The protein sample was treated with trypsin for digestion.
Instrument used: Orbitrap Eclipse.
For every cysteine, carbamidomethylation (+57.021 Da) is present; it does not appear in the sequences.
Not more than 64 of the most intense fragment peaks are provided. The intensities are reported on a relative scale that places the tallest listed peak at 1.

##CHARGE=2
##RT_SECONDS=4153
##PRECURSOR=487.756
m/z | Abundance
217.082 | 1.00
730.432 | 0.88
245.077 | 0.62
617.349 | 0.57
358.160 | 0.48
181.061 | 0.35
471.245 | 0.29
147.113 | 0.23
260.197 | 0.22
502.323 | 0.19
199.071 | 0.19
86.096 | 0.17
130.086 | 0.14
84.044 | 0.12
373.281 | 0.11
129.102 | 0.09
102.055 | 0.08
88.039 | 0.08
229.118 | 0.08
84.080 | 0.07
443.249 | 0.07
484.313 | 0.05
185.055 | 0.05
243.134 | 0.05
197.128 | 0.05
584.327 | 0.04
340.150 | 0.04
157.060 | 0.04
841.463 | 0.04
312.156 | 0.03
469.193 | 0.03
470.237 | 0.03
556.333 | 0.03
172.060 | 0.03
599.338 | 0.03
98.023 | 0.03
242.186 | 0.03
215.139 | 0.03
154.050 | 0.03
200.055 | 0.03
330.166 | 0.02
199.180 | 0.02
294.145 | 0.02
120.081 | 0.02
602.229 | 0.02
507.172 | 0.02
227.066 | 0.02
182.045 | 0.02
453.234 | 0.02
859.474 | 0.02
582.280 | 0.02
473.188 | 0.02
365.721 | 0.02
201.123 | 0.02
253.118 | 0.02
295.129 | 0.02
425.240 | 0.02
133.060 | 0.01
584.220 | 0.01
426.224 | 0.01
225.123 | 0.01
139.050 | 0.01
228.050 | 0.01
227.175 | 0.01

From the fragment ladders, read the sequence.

The precursor, m/z 487.756 with charge state 2+, has neutral mass 973.497 Da.

y series read C-terminus first; origin at water plus a proton (19.018):
y1 147.113: +128.095 = K
y2 260.197: +113.084 = L/I
y3 373.281: +113.084 = L/I
y4 502.323: +129.042 = E
y5 617.349: +115.026 = D
y6 730.432: +113.083 = L/I
y7 859.474: +129.042 = E
Taking the last y ion from MH+ leaves 115.03 = D

b ladder from the N-terminus, baseline proton = 1.007:
b2 245.077: +244.070 = a gap (could be D + E, or M(+15.99) + P, in either order)
b3 358.160: +113.083 = L/I
b4 473.188: +115.028 = D
b5 602.229: +129.041 = E
End of the b ladder to MH+ - H2O: 354.27 = a gap (residues unknown)

The matching sequence is DELDELIK, which has a calculated mass of 973.497 Da. Note that the steps do not separate L from I.

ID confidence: very high, 99%
Assigned peaks: 217.082 = a2 | 730.432 = y6 | 245.077 = b2 | 617.349 = y5 | 358.160 = b3 | 471.245 = internal LDEL | 147.113 = y1 | 260.197 = y2 | 502.323 = y4 | 86.096 = imm. L/I | 130.086 = y1-NH3 | 84.044 = imm. E-H2O | 373.281 = y3 | 129.102 = y1-H2O | 102.055 = imm. E | 88.039 = a1 | 229.118 = internal LD | 84.080 = imm. K-NH3 | 484.313 = y4-H2O | 243.134 = internal EL | 340.150 = b3-H2O | 841.463 = y7-H2O | 599.338 = y5-H2O | 242.186 = y2-H2O | 215.139 = internal EL-CO | 330.166 = a3 | 199.180 = internal LI-CO | 602.229 = b5 | 227.066 = b2-H2O | 859.474 = y7 | 473.188 = b4 | 365.721 = y6^2 | 201.123 = internal LD-CO | 584.220 = b5-H2O | 225.123 = internal EL-H2O | 227.175 = internal LI